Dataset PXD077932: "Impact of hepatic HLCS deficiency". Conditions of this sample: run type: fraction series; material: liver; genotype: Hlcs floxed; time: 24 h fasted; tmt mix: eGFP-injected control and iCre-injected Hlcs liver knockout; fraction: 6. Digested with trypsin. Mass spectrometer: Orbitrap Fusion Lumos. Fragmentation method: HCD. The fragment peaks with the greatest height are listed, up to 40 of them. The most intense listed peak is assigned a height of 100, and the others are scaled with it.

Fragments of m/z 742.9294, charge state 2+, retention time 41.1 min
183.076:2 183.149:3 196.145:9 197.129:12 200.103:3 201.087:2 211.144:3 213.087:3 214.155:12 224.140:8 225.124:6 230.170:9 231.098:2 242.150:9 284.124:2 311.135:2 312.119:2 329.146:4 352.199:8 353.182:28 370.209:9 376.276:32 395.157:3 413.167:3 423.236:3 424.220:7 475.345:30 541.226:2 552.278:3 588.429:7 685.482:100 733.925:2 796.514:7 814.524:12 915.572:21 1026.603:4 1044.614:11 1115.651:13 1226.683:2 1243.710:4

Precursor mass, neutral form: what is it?
By the relation M = (m/z − 1.00728) × 2, M is 1483.844 Da.

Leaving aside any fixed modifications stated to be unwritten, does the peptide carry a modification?
Yes (a TMT 6/10/11-plex tag on K11).

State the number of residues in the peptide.
11 residues long.

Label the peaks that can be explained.
376.276  y1 +K(+229.16)
475.345  y2 +V
588.429  y3 +I
685.482  y4 +P
814.524  y5 +E
915.572  y6 +T
1044.614  y7 +E
1115.651  y8 +A
1243.710  y9 +Q
242.150  b2 +QL
370.209  b3 +Q
796.514  y5-H2O
1026.603  y7-H2O
1226.683  y9-NH3
224.140  b2-H2O
225.124  b2-NH3
352.199  b3-H2O
353.182  b3-NH3
423.236  b4-H2O
424.220  b4-NH3
552.278  b5-H2O
214.155  a2
733.925  prec-H2O++
183.076  internal AE-H2O
183.149  internal PI-CO
200.103  internal QA
201.087  internal AE
211.144  internal PI
213.087  internal ET-H2O
231.098  internal ET
311.135  internal QAE-H2O
329.146  internal QAE
230.170  tag ion

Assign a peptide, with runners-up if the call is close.
QLQAETEPIVK(+229.16) (confidence 99%)

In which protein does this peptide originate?
Eukaryotic translation initiation factor 3 subunit E (Eif3e, P60229), residues 83 to 93.

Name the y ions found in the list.
y1, y2, y3, y4, y5, y6, y7, y8 and y9.

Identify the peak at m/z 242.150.
Assignment for m/z 242.150: b2, i.e. the first 2 residues (QL), charge 1+.